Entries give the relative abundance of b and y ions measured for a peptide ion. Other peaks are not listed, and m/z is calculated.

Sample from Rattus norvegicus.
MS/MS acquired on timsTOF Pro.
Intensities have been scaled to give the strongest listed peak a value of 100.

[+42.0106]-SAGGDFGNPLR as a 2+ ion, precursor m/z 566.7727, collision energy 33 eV
[288.203]=18 <y_2> / [315.130]=21 <b_4> / [385.256]=42 <y_3> / [430.157]=18 <b_5> / [499.299]=26 <y_4> / [556.320]=100 <y_5> / [577.225]=4 <b_6> / [634.247]=29 <b_7> / [703.389]=82 <y_6> / [748.290]=24 <b_8> /
[818.416]=41 <y_7> / [875.437]=42 <y_8> / [932.458]=60 <y_9> / [1003.496]=18 <y_10>

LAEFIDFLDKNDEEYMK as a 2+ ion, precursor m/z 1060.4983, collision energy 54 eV
[278.153]=61 <y_2> / [314.171]=90 <b_3> / [441.217]=100 <y_3> / [461.239]=73 <b_4> / [570.259]=20 <y_4> / [574.324]=57 <b_5> / [689.350]=92 <b_6> / [699.302]=44 <y_5> / [814.329]=54 <y_6> / [928.372]=52 <y_7> /
[1056.467]=44 <y_8> / [1171.494]=20 <y_9> / [1192.625]=34 <b_10> / [1421.695]=64 <b_12> / [1431.646]=61 <y_11> / [1546.673]=22 <y_12> / [1659.757]=73 <y_13>

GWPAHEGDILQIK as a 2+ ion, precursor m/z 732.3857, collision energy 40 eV
[260.197]=60 <y_2> / [341.161]=100 <b_3> / [549.257]=50 <b_5> / [786.472]=47 <y_7> / [915.515]=34 <y_8> / [963.432]=42 <b_9> / [1052.573]=36 <y_9> / [1123.611]=32 <y_10> / [1204.575]=33 <b_11> / [1220.663]=40 <y_11>